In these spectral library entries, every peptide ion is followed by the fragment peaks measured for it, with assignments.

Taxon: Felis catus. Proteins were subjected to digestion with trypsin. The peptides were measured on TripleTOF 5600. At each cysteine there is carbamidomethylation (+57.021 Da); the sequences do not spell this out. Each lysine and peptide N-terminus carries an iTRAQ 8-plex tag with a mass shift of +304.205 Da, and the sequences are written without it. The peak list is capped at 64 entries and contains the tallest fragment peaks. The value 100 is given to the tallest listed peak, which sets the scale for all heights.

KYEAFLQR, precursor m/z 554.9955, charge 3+
110.072,67
129.102,11
130.068,10
136.076,46 Y immonium
139.087,18
141.094,26
143.105,50
145.105,52
147.110,27
149.118,20
153.109,20
157.098,17
159.093,14
159.105,30
160.090,18
161.111,28
162.096,17
163.113,24
175.120,77 y1
188.148,11
201.185,100
203.185,52
205.190,47
219.195,75
221.194,35
223.203,26
288.207,12
304.228,11
305.202,15
305.215,37 cleaved tag
315.180,18
323.220,79
369.259,18 b1 2+
376.250,16
434.256,13
440.273,15
440.292,10
445.267,10
451.310,42
451.332,21
468.271,18
468.291,11
514.370,17
515.318,16 b3 2+
548.358,12
550.834,10 b4 2+
563.322,11 y4
567.336,11
624.356,12 b5 2+
629.400,20
630.386,12
634.359,30 y5
747.424,10
826.514,15
835.581,15
926.450,19
926.482,39 y7
1051.632,11
1054.579,11
1354.814,14
1358.777,30
1444.797,14
1496.872,11
1660.006,39
Probability: 0.98

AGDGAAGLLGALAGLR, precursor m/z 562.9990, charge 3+
136.074,6
139.085,8
141.095,11
143.107,9
143.118,19
145.102,9
149.119,7
158.094,14 y1-NH3
159.091,10
159.105,7
171.116,10
175.120,33 y1
197.129,7
199.181,7
201.183,15
203.185,12
219.193,12
221.195,7
229.123,6
242.151,26 AGL internal
255.144,7
271.179,7 y2-NH3
305.207,8
305.211,17 cleaved tag
328.206,8
345.224,16 y3
374.231,7
376.246,23 b1
416.267,22 y4
418.292,51
420.228,7
420.246,7
450.296,10
451.320,23
483.292,7
501.335,12
517.365,7
519.334,8
529.350,17 y5
533.308,7
548.289,25 b3
600.369,8
600.386,14 y6
605.294,9
605.323,42 b4
648.358,15
657.376,25
657.407,100 y7
658.398,24
661.376,9
662.357,7
676.350,73
676.353,7 b5
747.391,19 b6
747.416,6
750.443,6
770.485,35 y8
804.396,61
804.425,77 b7
805.371,6
889.495,17
917.467,12
917.502,16 b8
917.531,10
Probability: 0.99

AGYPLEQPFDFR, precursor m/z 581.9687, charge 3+
101.073,6
129.066,7
136.076,47 Y immonium
139.088,7
141.095,6
143.099,5
143.108,9
145.099,5
145.107,6
147.113,7
149.116,7
158.093,14 y1-NH3
159.090,6
175.120,38 y1
183.149,21 PL-CO internal
190.100,5
201.184,15
203.183,7
205.191,9
211.146,12 PL internal
217.084,5
217.132,9
219.195,9
235.108,6 FD-CO internal
240.095,6
263.101,5 FD internal
304.226,8
305.161,10 y2-NH3
305.208,12
305.209,7
322.188,100 y2
340.184,9 PLE internal
360.158,14 PFD internal
376.245,31 b1
404.279,8
418.285,19
418.304,21
420.236,8
433.269,75 b2
434.250,47
434.281,7
437.214,5 y3
451.319,12
470.197,5
551.357,5
568.333,38 a3
568.356,20
584.285,8 y4
596.303,11
596.333,100 b3
651.357,8
664.318,7 y5-NH3
681.325,33 y5
681.349,23
718.414,5
766.390,5
792.371,8 y6-NH3
806.470,6 b5
809.400,7 y6
894.438,7
920.416,6 y7-H2O
938.418,8
938.441,9 y7
938.463,8
Probability: 0.99

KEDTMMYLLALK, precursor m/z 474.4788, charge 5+
104.054,17 M immonium
129.102,5
130.089,4
136.076,90 Y immonium
139.087,9
141.095,13
143.099,6
143.109,8
145.102,9
147.110,13
149.117,9
157.099,5
157.135,26
159.104,5
185.128,14 LA internal
190.153,5
199.181,12
201.184,36
203.184,39
205.191,33
211.111,6
219.194,19
221.195,19
222.093,5
223.201,19
227.178,12
249.160,20 YL-CO internal
267.118,20
277.154,11 YL internal
295.113,12
298.209,5 LLA internal
305.208,18
305.210,22 cleaved tag
322.239,6
408.195,6
450.304,6
451.312,100 y1
451.334,14
491.809,6
564.393,37 y2
593.344,8
635.428,19 y3
677.359,8
677.385,6
737.507,20 b1
748.515,7 y4
754.368,5
838.549,4 a2
866.550,12 b2
981.573,57 b3
1037.630,6
1038.594,12
1054.629,5 a4
1064.607,25 b4-H2O
1082.619,37 b4
1169.642,5
1185.642,13
1195.640,8 b5-H2O
1195.683,4
1213.661,40 b5
1316.697,6 a6
1316.732,5
1344.657,9
1344.713,16 b6
Probability: 0.99

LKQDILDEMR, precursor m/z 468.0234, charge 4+
104.054,9 M immonium
110.073,22
136.076,13
139.087,31
141.094,34
143.104,42
145.103,31
145.111,13
147.111,21
149.115,23
158.092,29 y1-NH3
161.112,11
175.120,61 y1
181.063,16
185.094,11
187.126,9
188.152,15
192.160,9
201.125,34
201.184,53
203.186,39
205.191,36
217.082,18
219.193,32
221.195,15
223.204,14
226.079,11
227.068,22
229.118,34
244.094,19
245.077,26
289.134,27 y2-NH3
304.214,12
304.234,14
305.210,100
305.211,73 cleaved tag
306.159,89 y2
313.185,11
347.135,18
358.159,15 LDE internal
388.285,14
390.296,16 a1
418.294,88 b1
425.797,27 b2 2+
435.188,22
435.206,72 y3
451.320,13
461.298,16
533.199,13 y4-NH3
547.365,15
550.228,98 y4
663.291,44
663.315,93 y5
663.334,32
676.387,15
676.406,15
776.383,14
776.408,14 y6
789.448,10
789.474,22 KQDI internal
891.414,12 y7
891.436,10
978.648,11 b3
1093.668,64 b4
Probability: 0.99

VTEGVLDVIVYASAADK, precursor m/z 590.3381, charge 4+
136.076,48 Y immonium
139.087,9
143.101,11
143.110,11
145.104,17
147.109,10
157.097,7 GV internal
159.080,7
175.120,8
185.165,11 VL-CO internal
187.108,10
201.184,27
203.183,10
205.192,11
213.158,9 VL internal
215.104,15
219.194,25
221.196,10
223.204,9
229.120,16
235.108,8 YA internal
235.140,9
263.138,9 VY internal
304.133,9
305.210,37 cleaved tag
328.188,44 VLD internal
376.277,7 a1
404.280,74 b1
418.297,10
427.254,12 VLDV internal
435.266,7
441.274,7
451.293,12
451.315,58 y1
461.296,8
487.313,15 b2-H2O
487.329,7
505.315,15
548.366,10
566.320,13
566.340,31 y2
566.362,12
634.365,27 b3
637.364,20
637.393,21 y3
661.445,9
673.379,8 b4-H2O
691.354,18
691.396,100 b4
692.378,12
708.409,10 y4
762.462,16 a5
790.443,28
790.474,25 b5
795.422,7
795.453,15 y5
866.480,7 y6
871.568,8
1018.529,11
1018.574,39 b7
1019.559,10
1029.546,8 y7
1117.634,13 b8
1117.672,10
Probability: 0.99